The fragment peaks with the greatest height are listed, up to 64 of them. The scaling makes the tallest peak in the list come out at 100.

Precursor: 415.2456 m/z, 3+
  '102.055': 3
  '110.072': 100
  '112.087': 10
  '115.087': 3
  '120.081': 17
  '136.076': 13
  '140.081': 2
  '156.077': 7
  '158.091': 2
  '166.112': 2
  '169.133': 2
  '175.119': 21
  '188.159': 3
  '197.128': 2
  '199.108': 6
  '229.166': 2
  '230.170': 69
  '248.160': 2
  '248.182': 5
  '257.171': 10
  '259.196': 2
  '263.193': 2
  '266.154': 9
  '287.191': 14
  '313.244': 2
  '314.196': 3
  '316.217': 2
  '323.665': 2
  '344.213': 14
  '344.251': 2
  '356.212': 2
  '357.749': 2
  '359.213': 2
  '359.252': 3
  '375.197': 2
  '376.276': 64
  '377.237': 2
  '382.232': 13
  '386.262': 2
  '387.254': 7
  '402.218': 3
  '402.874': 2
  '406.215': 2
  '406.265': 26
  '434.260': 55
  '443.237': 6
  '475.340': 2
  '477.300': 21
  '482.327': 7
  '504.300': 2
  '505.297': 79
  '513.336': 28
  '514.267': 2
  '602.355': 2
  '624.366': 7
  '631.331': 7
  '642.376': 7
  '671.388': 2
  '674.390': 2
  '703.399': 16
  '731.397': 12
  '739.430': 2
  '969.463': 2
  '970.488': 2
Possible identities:
- [TMT6plex]-GFAPEHK[TMT6plex] [very high]
PTMs: a TMT 6/10/11-plex tag on the N-terminus and a TMT 6/10/11-plex tag on K7 | Bond coverage: 6 of 6 | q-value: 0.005 | Protein: Non-receptor tyrosine-protein kinase TNK1 (TNK1, Q13470) | Measured neutral mass: 1242.715 Da | Order not fixed by the main ion series: none
Annotation:
102.055	imm. E
110.072	imm. H
120.081	imm. F
230.170	tag ion
257.171	y(2)²⁺
259.196	a(1)
287.191	b(1)
359.252	y(1)-NH3
376.276	y(1)
406.265	a(2)
434.260	b(2)
477.300	a(3)
505.297	b(3)
513.336	y(2)
602.355	b(4)
624.366	y(3)-H2O
642.376	y(3)
703.399	a(5)
731.397	b(5)
739.430	y(4)

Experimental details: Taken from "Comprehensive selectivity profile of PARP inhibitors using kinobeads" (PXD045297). The sample was taken from Homo sapiens. Kinobeads competition pull-down with PARP inhibitors (olaparib, talazoparib, niraparib) in a lysate mix of human cell lines and placenta, in a 9-point dose-response with TMT quantification. The aim is to find kinase off-targets of each inhibitor. Experimental condition: material: lysate mix of HEK293, K-562, HepG2 cells and placenta; method: kinobeads pull-down, TMT labelled. Proteins were subjected to digestion with trypsin.